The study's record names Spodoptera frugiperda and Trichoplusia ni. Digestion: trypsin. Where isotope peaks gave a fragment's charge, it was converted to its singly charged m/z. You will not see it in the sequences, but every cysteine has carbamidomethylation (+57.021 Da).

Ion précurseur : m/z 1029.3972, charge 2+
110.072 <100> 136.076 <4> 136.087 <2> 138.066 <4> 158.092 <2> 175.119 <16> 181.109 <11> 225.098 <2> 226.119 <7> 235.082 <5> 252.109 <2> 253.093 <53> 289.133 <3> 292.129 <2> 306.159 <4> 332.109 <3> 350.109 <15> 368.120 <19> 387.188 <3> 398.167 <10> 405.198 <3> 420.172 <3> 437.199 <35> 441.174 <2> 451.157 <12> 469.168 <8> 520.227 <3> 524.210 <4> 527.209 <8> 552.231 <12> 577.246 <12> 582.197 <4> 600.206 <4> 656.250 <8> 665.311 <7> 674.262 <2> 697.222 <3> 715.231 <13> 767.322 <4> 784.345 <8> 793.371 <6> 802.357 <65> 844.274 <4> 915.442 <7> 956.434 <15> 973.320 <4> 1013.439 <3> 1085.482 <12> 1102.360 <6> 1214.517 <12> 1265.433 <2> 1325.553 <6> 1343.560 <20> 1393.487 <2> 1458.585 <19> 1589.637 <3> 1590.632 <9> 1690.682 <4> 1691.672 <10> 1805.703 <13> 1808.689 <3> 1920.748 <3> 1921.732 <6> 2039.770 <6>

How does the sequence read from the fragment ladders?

For precursor m/z 1029.3972 and charge 2+: neutral mass 2056.780 Da.

The y ions, taken from the C-terminus, build up from water plus a proton (19.018):
y1 175.119: +156.101 = R
y2 306.159: +131.040 = M
y3 437.199: +131.040 = M
y4 552.231: +115.032 = D
y5 665.311: +113.080 = L/I
y6 793.371: +128.060 = Q
y7 956.434: +163.063 = Y
y8 1085.482: +129.048 = E
y9 1214.517: +129.035 = E
y10 1343.560: +129.043 = E
y11 1458.585: +115.025 = D
y12 1589.637: +131.052 = M
y13 1690.682: +101.045 = T
y14 1805.703: +115.021 = D
y15 1920.748: +115.045 = D
Gap between the last y ion and the whole peptide (MH+): 137.04 = H

Starting from a proton (1.007), the b series reads from the N-terminus:
b2 253.093: +252.086 = a gap that may be D + H (this step gives no order)
b3 368.120: +115.027 = D
b4 469.168: +101.048 = T
b5 600.206: +131.038 = M
b6 715.231: +115.025 = D
b7 844.274: +129.043 = E
b8 973.320: +129.046 = E
b9 1102.360: +129.040 = E
b10 1265.433: +163.073 = Y
b11 1393.487: +128.054 = Q

Assigned peptide HDDTMDEEEYQLDMMR, theoretical mass 2056.781 Da. The mass differences alone cannot distinguish L from I.

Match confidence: 0.99
Interpreted peaks: 110.072 imm H, 253.093 b2, 437.199 y3, 1343.560 y10, 368.120 b3, 1458.585 y11, 175.119 y1, 350.109 b3-H2O, 956.434 y7, 715.231 b6, 1805.703 y14, 1085.482 y8, 1214.517 y9, 451.157 b4-H2O, 552.231 y4, 469.168 b4, 665.311 y5, 793.371 y6, 1325.553 y10-H2O, 1102.360 b9, 235.082 b2-H2O, 844.274 b7, 136.076 imm Y, 600.206 b5, 306.159 y2, 973.320 b8, 582.197 b5-H2O, 1690.682 y13, 697.222 b6-H2O, 289.133 y2-NH3, 332.109 internal DDT, 1589.637 y12, 420.172 y3-NH3, 1920.748 y15, 1265.433 b10, 225.098 a2, 158.092 y1-NH3, 441.174 a4, 292.129 internal YQ, 1393.487 b11